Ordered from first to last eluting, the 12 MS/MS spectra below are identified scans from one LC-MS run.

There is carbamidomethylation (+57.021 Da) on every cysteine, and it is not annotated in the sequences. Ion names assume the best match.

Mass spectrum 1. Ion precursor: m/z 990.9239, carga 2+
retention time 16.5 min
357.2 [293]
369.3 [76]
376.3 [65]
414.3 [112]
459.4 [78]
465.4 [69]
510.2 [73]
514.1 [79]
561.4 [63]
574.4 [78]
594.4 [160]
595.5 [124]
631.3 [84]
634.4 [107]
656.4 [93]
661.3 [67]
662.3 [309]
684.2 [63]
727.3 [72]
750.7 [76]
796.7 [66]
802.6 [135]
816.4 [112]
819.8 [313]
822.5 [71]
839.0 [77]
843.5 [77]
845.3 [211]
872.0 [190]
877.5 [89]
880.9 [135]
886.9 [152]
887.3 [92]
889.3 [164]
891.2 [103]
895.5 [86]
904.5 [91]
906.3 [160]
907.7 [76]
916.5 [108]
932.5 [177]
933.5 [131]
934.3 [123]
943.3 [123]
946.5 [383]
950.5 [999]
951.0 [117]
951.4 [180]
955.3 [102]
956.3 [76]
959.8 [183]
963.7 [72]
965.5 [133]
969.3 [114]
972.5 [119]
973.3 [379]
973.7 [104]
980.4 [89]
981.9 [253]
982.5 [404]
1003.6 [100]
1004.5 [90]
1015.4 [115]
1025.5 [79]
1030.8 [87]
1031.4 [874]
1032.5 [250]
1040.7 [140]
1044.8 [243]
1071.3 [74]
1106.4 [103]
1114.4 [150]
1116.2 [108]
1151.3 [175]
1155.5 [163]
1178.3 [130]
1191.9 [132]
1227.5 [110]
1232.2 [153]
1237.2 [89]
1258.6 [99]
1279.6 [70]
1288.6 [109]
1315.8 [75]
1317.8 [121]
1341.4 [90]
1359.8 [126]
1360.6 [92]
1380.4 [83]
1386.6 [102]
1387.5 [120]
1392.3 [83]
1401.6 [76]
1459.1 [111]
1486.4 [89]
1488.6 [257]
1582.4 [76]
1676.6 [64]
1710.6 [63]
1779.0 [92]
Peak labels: y4 = 465.4; b4-H2O = 510.2; y10-H2O^2 = 574.4; y5 = 594.4; y13^2 = 727.3; b7 = 816.4; b14^2 = 839.0; y8-H2O = 932.5; y8-H2O M+1 = 933.5; y8 = 950.5; precursor-H2O^2 = 981.9; b9 = 1031.4; b9 M+1 = 1032.5; y11 = 1279.6; b11 = 1288.6; b12 = 1387.5; b14 = 1676.6; y15 = 1710.6
Top candidate: RNEQSSNSQPCVECTGK
ID confidence: near certain, 99%
Could also be: none
From protein: AtTam37 zinc finger domain-containing protein (AB1Y20_019816, A0AB34JSX2)

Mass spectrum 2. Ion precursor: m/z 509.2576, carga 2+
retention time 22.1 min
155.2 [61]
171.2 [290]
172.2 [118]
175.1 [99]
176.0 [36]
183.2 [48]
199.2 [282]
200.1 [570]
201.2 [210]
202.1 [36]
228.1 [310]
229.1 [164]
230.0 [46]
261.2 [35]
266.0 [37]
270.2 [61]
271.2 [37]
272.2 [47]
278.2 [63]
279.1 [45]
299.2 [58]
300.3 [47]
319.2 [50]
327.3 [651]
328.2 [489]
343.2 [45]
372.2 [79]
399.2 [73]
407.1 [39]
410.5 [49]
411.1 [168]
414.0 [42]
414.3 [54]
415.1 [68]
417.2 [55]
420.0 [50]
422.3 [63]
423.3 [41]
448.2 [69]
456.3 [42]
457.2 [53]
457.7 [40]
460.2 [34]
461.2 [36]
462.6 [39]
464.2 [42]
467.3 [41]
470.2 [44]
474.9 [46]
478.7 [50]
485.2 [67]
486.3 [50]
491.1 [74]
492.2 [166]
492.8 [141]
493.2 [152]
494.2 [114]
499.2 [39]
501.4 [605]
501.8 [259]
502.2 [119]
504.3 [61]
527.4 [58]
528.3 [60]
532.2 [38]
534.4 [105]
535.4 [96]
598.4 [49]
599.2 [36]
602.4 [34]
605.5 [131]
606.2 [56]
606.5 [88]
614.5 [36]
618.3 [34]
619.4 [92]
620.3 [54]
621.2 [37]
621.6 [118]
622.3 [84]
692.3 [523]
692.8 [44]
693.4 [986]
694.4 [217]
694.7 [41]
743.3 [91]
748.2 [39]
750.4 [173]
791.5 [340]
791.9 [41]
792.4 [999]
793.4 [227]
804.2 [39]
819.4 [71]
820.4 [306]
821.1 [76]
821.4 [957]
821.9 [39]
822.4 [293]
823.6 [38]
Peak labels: a2 = 171.2; y1 = 175.1; b2 = 199.2; b3 = 270.2; b4 = 399.2; b5 = 527.4; b6 = 598.4; y5 = 619.4; y7 = 819.4
Top candidate: VVAEQANMR
ID confidence: very likely, 90%
Could also be: none
From protein: Large ribosomal subunit protein uL4c (AB1Y20_008001, A0AB34IV52)

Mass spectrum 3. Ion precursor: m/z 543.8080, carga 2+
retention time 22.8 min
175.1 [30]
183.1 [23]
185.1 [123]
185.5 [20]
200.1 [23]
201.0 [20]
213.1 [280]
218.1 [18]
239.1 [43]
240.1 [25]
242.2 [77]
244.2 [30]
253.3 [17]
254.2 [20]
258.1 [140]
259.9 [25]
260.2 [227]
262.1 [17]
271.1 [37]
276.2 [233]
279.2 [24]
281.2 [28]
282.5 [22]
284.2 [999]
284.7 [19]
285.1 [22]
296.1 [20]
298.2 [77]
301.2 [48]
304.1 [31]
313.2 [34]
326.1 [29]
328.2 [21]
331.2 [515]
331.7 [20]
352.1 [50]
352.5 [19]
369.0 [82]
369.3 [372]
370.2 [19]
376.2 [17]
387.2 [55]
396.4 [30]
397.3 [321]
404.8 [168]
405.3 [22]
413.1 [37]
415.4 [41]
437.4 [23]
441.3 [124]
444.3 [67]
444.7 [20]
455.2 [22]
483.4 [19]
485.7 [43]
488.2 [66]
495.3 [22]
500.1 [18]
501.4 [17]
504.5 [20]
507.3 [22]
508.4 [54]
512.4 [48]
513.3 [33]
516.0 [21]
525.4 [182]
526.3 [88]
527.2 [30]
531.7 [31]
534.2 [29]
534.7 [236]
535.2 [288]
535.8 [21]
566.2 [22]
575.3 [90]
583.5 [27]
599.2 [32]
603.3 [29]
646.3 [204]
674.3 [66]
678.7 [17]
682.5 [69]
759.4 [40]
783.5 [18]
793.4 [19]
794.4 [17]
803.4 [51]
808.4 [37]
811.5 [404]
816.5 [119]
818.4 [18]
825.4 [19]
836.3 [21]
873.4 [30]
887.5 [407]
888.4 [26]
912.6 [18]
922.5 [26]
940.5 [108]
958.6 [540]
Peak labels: b2-NH3 = 183.1; b2 = 200.1; y2-H2O = 258.1; b3 = 271.1; y2 = 276.2; b4 = 328.2; y3-H2O = 387.2; y3 = 405.3; b5 = 441.3; b6-NH3 = 495.3; b6 = 512.4; precursor-H2O^2 = 534.7; y5 = 575.3; b7 = 583.5; y6 = 646.3; b8 = 682.5; y7 = 759.4; b9 = 811.5; y8 = 816.5; y9 = 887.5; y9 M+1 = 888.4; b10-H2O = 922.5; b10 = 940.5; y10 = 958.6
Top candidate: KAAGLAAVEEK
ID confidence: near certain, 99%
Could also be: none
From protein: methionine synthase (AB1Y20_000608, A0AB34K906)

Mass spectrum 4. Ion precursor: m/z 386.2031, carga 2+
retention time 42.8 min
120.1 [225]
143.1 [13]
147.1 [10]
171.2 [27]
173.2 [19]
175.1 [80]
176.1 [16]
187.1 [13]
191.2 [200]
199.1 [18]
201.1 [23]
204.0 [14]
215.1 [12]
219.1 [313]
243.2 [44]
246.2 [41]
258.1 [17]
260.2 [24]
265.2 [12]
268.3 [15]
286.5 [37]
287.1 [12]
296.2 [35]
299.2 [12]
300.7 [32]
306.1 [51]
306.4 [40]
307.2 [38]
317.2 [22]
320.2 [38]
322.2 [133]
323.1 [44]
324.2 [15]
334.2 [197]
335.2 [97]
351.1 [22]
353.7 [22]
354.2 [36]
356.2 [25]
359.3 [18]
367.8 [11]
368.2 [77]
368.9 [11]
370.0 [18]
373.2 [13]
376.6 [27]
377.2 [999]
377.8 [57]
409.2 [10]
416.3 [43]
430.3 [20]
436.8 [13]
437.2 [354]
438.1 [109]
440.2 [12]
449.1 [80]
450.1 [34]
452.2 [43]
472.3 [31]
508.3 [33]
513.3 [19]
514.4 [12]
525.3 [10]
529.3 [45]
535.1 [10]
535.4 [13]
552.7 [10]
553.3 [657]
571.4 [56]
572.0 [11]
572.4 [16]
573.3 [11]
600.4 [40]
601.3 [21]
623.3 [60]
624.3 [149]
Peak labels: a2 = 191.2; b2-H2O = 201.1; b2 = 219.1; b3 = 320.2; y3-NH3 = 334.2; y3 = 351.1; precursor-H2O^2 = 377.2; y4 = 452.2; y5 = 553.3; y6 = 624.3
Top candidate: FATTFGK
ID confidence: near certain, 99%
Could also be: none
From protein: Mercuric reductase (AB1Y20_007102, A0AB34J2A8)

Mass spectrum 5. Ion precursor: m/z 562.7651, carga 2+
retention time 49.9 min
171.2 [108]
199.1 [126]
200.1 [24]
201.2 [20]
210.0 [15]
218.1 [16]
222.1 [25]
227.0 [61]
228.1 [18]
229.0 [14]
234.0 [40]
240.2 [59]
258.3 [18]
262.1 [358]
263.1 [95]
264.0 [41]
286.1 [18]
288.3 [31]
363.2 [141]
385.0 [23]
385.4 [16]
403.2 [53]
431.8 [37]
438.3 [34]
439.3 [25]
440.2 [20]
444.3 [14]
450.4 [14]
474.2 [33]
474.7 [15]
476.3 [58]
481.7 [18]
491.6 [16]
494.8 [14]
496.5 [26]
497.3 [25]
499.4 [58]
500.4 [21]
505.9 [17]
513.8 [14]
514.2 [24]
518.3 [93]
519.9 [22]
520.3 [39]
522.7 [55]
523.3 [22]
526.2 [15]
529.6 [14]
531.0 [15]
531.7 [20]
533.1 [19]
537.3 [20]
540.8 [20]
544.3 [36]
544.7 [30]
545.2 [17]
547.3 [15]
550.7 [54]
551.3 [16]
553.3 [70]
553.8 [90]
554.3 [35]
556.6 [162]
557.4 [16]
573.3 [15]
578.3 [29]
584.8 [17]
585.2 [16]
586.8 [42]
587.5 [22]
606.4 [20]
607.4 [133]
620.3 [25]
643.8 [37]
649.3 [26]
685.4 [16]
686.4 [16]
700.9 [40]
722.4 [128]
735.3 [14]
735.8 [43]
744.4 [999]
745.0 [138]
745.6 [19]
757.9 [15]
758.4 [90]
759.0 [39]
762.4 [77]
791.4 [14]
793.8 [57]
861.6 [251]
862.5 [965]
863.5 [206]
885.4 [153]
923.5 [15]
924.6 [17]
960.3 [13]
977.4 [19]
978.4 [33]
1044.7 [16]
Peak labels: b2-H2O = 222.1; b2 = 240.2; y3 = 363.2; b3 = 403.2; y4 = 476.3; b4 = 518.3; precursor-H2O^2 = 553.8; y5 = 607.4; b5 = 649.3; y6 = 722.4; b6-H2O = 744.4; b6 = 762.4; y7 = 885.4; b8 = 978.4
Top candidate: [-17.0265]-QKYDMISEK
ID confidence: near certain, 99%
Could also be: none
From protein: non-specific serine/threonine protein kinase (AB1Y20_011094, A0AB34ILM8)

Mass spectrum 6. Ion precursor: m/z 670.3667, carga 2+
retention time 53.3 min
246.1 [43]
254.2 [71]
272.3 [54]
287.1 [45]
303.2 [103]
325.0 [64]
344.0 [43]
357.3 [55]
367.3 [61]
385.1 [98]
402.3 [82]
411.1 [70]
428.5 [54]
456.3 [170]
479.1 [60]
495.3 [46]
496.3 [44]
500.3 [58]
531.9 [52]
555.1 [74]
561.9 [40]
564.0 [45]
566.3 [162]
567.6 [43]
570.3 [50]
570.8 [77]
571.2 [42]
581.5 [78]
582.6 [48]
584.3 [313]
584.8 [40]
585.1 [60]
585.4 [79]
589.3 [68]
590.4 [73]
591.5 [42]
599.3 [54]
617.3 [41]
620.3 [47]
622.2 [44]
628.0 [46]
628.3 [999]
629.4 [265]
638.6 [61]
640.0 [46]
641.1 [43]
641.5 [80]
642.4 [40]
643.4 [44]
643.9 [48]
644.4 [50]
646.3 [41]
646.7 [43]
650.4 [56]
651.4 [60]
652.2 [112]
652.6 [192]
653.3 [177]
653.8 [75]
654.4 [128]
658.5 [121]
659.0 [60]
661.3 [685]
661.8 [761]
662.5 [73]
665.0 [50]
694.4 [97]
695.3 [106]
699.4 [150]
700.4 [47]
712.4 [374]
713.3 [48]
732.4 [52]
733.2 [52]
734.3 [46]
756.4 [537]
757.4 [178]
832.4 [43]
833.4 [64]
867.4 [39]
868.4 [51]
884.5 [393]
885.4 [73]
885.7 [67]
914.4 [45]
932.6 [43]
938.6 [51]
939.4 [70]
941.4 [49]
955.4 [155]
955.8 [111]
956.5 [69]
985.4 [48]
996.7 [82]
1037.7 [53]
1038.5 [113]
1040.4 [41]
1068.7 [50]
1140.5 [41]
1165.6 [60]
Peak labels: b3-H2O = 254.2; b3 = 272.3; y2 = 303.2; a4 = 357.3; b4-H2O = 367.3; b4 = 385.1; y3 = 402.3; b5 = 456.3; b6-H2O = 566.3; b6 = 584.3; y5 = 628.3; y5 M+1 = 629.4; b7 = 641.5; b7 M+1 = 642.4; precursor-H2O^2 = 661.8; b8-H2O = 694.4; b8-NH3 = 695.3; y6 = 699.4; y6 M+1 = 700.4; b8 = 712.4; b8 M+1 = 713.3; y7 = 756.4; y7 M+1 = 757.4; y8 = 884.5; y8 M+1 = 885.4; y9 = 955.4; b11 = 1037.7; b12 = 1165.6
Top candidate: LSALAQGAPEVQR
ID confidence: near certain, 99%
Could also be: none
From protein: Magnesium transporter (AB1Y20_023432, A0AB34JD86)

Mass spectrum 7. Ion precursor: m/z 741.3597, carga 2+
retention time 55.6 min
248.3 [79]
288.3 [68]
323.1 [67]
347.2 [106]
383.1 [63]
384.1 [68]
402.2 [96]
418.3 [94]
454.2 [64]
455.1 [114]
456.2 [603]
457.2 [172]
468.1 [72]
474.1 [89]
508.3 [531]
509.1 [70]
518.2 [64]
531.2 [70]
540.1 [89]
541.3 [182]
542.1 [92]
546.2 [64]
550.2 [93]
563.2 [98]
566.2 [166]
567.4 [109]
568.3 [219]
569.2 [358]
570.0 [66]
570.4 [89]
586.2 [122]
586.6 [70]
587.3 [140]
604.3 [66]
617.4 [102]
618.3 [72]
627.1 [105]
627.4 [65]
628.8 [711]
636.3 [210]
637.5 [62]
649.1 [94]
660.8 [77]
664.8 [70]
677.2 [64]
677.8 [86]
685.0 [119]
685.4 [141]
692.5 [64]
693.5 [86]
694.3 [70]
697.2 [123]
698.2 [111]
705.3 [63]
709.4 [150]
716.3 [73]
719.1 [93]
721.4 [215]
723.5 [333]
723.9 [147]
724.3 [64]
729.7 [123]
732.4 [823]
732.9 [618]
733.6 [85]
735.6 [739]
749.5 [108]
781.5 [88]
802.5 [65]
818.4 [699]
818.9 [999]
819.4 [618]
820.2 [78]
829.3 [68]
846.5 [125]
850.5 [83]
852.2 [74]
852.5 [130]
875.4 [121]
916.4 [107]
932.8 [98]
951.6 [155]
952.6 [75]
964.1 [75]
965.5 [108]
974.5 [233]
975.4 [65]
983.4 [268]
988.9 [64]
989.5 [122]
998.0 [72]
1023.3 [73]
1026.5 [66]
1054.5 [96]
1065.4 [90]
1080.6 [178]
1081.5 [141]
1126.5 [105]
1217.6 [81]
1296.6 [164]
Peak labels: b4-H2O = 384.1; b4 = 402.2; y4 = 508.3; y4 M+1 = 509.1; b5 = 531.2; a6 = 604.3; y5 = 636.3; y5 M+1 = 637.5; b7-NH3 = 716.3; precursor-H2O^2 = 732.4; y6 = 749.5; b8-NH3 = 829.3; b8 = 846.5; y7 = 850.5; y8 = 951.6; y8 M+1 = 952.6; b9 = 974.5; b9 M+1 = 975.4; y9 = 1080.6; y9 M+1 = 1081.5; y11 = 1296.6
Top candidate: NASEETTLQTLM[+15.9949]K
ID confidence: near certain, 99%
Could also be: none
From protein: Major facilitator superfamily (MFS) profile domain-containing protein (AB1Y20_015882, A0AB34K1R0)

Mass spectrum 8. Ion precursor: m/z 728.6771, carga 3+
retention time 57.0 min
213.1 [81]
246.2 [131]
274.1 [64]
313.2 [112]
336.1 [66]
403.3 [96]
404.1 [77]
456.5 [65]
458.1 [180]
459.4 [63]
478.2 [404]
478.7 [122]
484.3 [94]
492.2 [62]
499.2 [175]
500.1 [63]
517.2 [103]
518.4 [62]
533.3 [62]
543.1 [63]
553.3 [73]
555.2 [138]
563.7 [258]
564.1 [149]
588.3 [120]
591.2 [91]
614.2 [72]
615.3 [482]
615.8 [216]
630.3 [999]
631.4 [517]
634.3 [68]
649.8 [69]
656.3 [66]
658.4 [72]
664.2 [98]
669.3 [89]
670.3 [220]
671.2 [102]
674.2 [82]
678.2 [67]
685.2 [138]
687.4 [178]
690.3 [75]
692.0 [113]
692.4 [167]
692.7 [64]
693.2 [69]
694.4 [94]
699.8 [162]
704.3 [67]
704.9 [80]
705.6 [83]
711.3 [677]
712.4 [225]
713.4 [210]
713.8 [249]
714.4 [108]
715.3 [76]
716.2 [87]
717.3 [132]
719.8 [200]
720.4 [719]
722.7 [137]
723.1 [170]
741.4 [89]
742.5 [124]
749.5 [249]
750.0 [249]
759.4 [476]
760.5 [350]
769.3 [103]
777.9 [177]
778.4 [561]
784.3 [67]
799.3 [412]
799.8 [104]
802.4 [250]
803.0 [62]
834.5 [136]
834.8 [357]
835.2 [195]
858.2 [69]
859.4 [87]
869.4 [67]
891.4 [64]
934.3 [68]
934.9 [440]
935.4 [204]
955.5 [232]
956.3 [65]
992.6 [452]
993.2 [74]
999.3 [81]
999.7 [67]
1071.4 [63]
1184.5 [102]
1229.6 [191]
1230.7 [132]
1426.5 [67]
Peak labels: y9^2 = 478.2; b5-H2O = 499.2; b5-H2O M+1 = 500.1; b5 = 517.2; y5 = 533.3; b6 = 588.3; b12^2 = 615.3; y6 = 630.3; y6 M+1 = 631.4; b13^2 = 664.2; b7-H2O = 669.3; b7-NH3 = 670.3; b7-NH3 M+1 = 671.2; b7 = 687.4; y13^2 = 692.0; b14-H2O^2 = 704.3; b14^2 = 713.8; precursor-H2O^3 = 723.1; y7-H2O = 741.4; y14^2 = 749.5; y7 = 759.4; b15^2 = 777.9; b8-H2O = 784.3; y15^2 = 799.3; b8 = 802.4; y16^2 = 834.8; y18^2 = 934.9; y9 = 955.5; b12 = 1229.6; b12 M+1 = 1230.7
Top candidate: NSDSLAVDPSKDPVEPGEAEK
ID confidence: near certain, 99%
Could also be: none
From protein: Sodium/calcium exchanger membrane region domain-containing protein (AB1Y20_017626, A0AB34JLT0)

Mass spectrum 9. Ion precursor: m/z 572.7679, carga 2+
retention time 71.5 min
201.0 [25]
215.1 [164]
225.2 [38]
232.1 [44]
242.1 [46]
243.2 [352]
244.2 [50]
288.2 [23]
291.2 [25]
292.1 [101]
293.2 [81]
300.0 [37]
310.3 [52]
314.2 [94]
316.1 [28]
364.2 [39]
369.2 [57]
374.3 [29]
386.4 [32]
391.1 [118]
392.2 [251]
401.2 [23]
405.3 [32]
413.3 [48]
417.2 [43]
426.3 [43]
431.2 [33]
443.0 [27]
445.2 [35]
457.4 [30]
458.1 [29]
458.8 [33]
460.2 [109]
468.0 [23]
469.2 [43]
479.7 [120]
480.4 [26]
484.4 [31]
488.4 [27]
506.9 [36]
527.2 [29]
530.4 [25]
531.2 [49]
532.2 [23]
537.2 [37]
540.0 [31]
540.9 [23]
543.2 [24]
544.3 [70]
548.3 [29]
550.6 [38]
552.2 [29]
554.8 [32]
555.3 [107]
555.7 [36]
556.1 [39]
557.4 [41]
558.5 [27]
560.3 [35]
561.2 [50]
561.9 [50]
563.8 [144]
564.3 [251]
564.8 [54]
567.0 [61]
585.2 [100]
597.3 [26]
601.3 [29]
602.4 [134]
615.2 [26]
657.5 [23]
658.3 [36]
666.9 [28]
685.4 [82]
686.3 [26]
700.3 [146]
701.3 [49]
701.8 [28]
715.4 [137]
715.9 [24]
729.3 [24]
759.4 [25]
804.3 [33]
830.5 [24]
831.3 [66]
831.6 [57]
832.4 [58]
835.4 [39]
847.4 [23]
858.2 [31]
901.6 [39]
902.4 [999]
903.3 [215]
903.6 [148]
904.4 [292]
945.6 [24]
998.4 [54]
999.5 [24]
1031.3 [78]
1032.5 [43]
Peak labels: a2 = 215.1; b2-H2O = 225.2; b2 = 243.2; y2-H2O = 292.1; b3 = 314.2; b4 = 445.2; b5 = 560.3; precursor-H2O^2 = 563.8; y4 = 585.2; y5 = 700.3; y5 M+1 = 701.3; y6 = 831.3; b7 = 835.4; y7 = 902.4; y7 M+1 = 903.3; b8 = 998.4; b8 M+1 = 999.5; y8 = 1031.3; y8 M+1 = 1032.5
Top candidate: IEAMDQFYK
ID confidence: near certain, 99%
Could also be: none
From protein: 3-ketodihydrosphingosine reductase (AB1Y20_017705, A0AB34JMW5)

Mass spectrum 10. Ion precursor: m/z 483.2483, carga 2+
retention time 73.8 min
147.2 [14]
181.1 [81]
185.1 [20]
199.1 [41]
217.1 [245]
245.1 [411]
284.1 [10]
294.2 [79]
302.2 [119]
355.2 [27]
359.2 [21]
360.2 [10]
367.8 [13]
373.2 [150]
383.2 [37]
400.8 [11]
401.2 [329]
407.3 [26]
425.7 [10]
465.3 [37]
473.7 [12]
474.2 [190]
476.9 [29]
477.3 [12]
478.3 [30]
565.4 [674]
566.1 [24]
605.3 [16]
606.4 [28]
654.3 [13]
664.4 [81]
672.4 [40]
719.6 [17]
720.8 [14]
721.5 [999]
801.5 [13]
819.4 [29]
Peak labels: y1 = 147.2; a2 = 217.1; b2 = 245.1; b3-H2O = 284.1; y2 = 294.2; b3 = 302.2; a4 = 373.2; b4-H2O = 383.2; b4 = 401.2; y3 = 407.3; precursor-H2O^2 = 474.2; y4 = 478.3; y5 = 565.4; b7-H2O = 654.3; y6 = 664.4; b7 = 672.4; y7 = 721.5; b8 = 819.4
Top candidate: DEGVSAIFK
ID confidence: near certain, 99%
Could also be: none
From protein: ADP/ATP translocase (AB1Y20_013165, A0AB34IJT9)

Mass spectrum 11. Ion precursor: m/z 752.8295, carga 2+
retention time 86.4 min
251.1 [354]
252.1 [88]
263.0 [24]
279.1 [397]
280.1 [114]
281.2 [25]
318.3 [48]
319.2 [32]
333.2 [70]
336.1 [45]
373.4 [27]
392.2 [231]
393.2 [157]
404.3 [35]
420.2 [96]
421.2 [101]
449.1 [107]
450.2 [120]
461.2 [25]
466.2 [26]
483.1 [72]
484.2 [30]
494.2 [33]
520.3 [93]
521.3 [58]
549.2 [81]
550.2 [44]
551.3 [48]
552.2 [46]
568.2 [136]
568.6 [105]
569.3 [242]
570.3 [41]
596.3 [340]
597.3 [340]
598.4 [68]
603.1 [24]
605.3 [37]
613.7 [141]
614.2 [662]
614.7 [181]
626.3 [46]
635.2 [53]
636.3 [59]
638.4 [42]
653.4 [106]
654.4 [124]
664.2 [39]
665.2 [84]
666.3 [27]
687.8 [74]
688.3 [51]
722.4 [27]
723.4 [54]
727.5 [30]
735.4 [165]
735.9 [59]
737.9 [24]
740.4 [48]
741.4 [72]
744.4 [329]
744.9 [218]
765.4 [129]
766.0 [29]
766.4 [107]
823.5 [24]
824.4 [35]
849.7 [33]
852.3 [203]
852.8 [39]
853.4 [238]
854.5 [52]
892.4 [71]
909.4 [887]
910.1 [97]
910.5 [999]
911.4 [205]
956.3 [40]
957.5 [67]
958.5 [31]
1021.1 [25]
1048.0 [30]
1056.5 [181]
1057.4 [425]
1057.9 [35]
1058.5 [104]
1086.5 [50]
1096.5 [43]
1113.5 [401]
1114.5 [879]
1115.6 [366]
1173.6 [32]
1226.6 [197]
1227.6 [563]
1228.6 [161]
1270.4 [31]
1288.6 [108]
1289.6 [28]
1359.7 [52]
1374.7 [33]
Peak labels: a2 = 251.1; b2 = 279.1; y3 = 333.2; b3 = 392.2; y4 = 420.2; a4 = 421.2; b4 = 449.1; y5 = 549.2; b5 = 596.3; y12^2 = 614.2; b6 = 653.4; y6 = 664.2; b7-H2O = 722.4; b7 = 740.4; y7 = 765.4; b8-H2O = 823.5; y8 = 852.3; y9-NH3 = 892.4; y9 = 909.4; y10 = 1056.5; y11-NH3 = 1096.5; y11 = 1113.5; y12 = 1226.6
Top candidate: MFLGFGSTDESDAK
ID confidence: near certain, 99%
Could also be: none
From protein: 6,7-dimethyl-8-ribityllumazine synthase (AB1Y20_005111, A0AB34J4E5)

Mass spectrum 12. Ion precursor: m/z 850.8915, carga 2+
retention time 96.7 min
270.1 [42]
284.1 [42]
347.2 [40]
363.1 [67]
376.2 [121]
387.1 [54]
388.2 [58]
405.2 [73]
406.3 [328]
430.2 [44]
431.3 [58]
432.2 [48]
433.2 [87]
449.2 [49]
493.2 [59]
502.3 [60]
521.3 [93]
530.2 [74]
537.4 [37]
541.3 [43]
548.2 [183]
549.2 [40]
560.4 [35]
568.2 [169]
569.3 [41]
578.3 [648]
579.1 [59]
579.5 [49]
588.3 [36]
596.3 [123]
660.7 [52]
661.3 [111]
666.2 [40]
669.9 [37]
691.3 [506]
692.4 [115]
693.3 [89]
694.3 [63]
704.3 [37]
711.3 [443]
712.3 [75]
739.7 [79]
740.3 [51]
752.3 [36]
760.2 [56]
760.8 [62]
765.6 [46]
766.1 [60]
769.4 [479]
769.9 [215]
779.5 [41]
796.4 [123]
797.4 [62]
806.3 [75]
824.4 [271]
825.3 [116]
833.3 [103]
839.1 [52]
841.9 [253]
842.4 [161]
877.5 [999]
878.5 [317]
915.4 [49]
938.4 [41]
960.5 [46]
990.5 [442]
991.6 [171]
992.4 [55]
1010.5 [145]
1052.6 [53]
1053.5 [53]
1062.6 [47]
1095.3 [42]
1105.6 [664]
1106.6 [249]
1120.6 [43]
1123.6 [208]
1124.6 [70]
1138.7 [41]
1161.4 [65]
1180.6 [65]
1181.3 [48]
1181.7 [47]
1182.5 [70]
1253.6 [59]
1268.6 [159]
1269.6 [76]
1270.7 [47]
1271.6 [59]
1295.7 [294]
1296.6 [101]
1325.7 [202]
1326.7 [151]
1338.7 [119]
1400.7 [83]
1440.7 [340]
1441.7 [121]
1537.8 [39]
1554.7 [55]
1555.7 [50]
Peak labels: b3 = 376.2; y4-H2O = 388.2; a4 = 405.2; y4 = 406.3; b4 = 433.2; y5 = 521.3; a5 = 568.2; y6 = 578.3; y6 M+1 = 579.1; b5 = 596.3; y7 = 691.3; y7 M+1 = 692.4; b6 = 711.3; b6 M+1 = 712.3; y14^2 = 769.4; a7 = 796.4; b7-H2O = 806.3; b7 = 824.4; b7 M+1 = 825.3; precursor-H2O^2 = 841.9; y8 = 877.5; y8 M+1 = 878.5; y9 = 990.5; y9 M+1 = 991.6; b8 = 1010.5; y10 = 1105.6; y10 M+1 = 1106.6; b9 = 1123.6; b9 M+1 = 1124.6; b10 = 1180.6; y11 = 1268.6; y11 M+1 = 1269.6; b11 = 1295.7; b11 M+1 = 1296.6; y12 = 1325.7; y12 M+1 = 1326.7; y13 = 1440.7; y13 M+1 = 1441.7; y14 = 1537.8; b14 = 1554.7; b14 M+1 = 1555.7
Top candidate: YPDGYDIWLGDTSAK
ID confidence: near certain, 99%
Could also be: none
From protein: Uncharacterized protein (AB1Y20_013992, A0AB34IHB8)

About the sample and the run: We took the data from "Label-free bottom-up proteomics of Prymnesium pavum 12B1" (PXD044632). Source species: Prymnesium parvum. Recorded for this sample: strain: 12B1; material: lyophilized cell pellet; extract: tryptic peptides (urea/SDS lysate). Digestion protease: trypsin. Acquired on Orbitrap Fusion with CID. Low-resolution MS/MS; allow 0.5 m/z on fragment masses.